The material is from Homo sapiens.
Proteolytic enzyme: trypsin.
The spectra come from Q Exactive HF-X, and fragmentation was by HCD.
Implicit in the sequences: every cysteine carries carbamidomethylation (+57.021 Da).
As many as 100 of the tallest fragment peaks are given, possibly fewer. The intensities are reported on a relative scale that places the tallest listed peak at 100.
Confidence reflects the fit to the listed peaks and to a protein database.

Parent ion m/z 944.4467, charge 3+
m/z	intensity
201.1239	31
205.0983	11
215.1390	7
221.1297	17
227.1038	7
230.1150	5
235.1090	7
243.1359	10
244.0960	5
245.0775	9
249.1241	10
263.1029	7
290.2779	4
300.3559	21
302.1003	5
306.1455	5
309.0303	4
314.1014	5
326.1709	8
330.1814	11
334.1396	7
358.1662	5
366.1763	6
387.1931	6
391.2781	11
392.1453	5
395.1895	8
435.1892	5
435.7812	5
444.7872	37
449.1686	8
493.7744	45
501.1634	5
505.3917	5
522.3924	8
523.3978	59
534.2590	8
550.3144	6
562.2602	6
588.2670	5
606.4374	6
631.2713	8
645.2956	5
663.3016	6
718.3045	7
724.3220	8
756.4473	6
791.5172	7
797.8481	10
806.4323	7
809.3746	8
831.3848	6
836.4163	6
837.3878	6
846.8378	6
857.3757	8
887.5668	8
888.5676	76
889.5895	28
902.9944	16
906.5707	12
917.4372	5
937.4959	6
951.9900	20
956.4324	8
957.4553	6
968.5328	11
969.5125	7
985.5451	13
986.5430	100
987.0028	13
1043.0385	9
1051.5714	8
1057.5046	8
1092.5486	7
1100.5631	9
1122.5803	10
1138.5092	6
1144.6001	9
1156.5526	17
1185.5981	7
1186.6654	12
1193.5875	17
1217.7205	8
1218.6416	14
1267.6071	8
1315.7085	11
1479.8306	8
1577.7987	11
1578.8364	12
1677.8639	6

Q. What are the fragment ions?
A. y4 = 523.3978; y8 = 986.5430; y8^2 = 493.7744; y9^2 = 550.3144; y10 = 1186.6654; y11 = 1315.7085; y13 = 1577.7987; y16^2 = 951.9900; b2 = 201.1239; b5 = 534.2590; y5-H3PO4 = 606.4374; y7-H3PO4 = 791.5172; y8-H3PO4 = 888.5676; y8-H2O = 968.5328; y8-NH3 = 969.5125; y8-H3PO4^2 = 444.7872; y11-H3PO4 = 1217.7205; y13-H3PO4 = 1479.8306; y16-H3PO4^2 = 902.9944; y18-H3PO4^2 = 1043.0385; y19-H3PO4^2 = 1100.5631; y21-H3PO4^2 = 1193.5875; b3-H2O = 330.1814; b6-H2O = 631.2713; b8-H3PO4 = 831.3848; b10-H3PO4 = 1057.5046; b11-H3PO4 = 1156.5526; FG internal = 205.0983; TF-CO internal = 221.1297; PE internal = 227.1038; FD-CO internal = 235.1090; ED internal = 245.0775; TF internal = 249.1241; FD internal = 263.1029; GED internal = 302.1003; TFG internal = 306.1455; PEV internal = 326.1709; FGE internal = 334.1396; FDE internal = 392.1453; TFGE internal = 435.1892; FGED internal = 449.1686; PEVFD internal = 588.2670

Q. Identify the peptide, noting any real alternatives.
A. VTFGEDLS[+79.9663]PEVFDESLPANT[+79.9663]PLR[+6.0201]K[+4.0251]
Conf.: 99%

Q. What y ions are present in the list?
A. y4, y8, y9, y10, y11, y13 and y16.

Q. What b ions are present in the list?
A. b2 and b5.

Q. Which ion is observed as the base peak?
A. The identity of the m/z 986.5430 peak is y8: the last 8 residues (PANTPLRK), charge 1+.

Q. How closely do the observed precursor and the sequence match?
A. Against the calculated m/z of 944.4444, the error is +2.5 ppm.